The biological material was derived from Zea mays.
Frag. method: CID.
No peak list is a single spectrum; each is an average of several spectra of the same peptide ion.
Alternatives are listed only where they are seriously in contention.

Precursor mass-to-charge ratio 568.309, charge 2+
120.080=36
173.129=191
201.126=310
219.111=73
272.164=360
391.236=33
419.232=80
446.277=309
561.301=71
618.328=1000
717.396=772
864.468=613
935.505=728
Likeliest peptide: SLAFVGDSLAR [99%]
Modified residues: none
Molecular formula: C50H82N14O16
Calculated monoisotopic mass: 1134.6033 Da
Bonds covered: 6 of 10
Annotation:
120.080 → imm F
173.129 → a(2)
201.126 → b(2)
219.111 → int. AF
272.164 → b(3)
391.236 → a(4)
419.232 → b(4)
446.277 → y(4)
561.301 → y(5)
618.328 → y(6)
717.396 → y(7)
864.468 → y(8)
935.505 → y(9)